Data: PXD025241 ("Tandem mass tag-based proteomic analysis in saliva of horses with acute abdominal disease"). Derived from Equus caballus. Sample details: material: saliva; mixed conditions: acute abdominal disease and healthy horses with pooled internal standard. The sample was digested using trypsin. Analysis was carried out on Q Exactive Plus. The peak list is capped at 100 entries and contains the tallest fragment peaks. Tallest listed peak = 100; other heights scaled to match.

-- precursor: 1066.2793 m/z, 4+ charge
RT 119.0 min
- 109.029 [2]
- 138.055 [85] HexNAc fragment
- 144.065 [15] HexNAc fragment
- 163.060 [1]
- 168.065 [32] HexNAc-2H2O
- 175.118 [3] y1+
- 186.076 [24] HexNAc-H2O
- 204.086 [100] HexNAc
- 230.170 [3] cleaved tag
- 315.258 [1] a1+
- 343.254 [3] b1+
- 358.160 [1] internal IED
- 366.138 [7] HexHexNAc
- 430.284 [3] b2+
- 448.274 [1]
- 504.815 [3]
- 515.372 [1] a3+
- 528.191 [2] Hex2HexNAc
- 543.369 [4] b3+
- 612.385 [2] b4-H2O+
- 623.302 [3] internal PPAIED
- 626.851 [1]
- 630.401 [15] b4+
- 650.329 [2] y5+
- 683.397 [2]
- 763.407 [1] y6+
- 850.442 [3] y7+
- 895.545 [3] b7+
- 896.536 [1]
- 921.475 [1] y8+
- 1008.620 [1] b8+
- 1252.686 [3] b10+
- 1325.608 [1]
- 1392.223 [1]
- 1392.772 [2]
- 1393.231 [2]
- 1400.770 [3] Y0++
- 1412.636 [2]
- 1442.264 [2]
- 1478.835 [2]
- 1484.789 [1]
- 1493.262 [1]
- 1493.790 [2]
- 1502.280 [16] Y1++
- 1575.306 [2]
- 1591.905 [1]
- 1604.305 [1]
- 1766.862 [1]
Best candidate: [TMT6plex]-LSLSPPAIEDLLLSSNASLTC[Carbamidomethyl]TLR plus an N-glycan near 1461 Da; its composition is open, taking the precursor as the M+1 isotope peak
P(correct): 0.90
Not ruled out: nothing close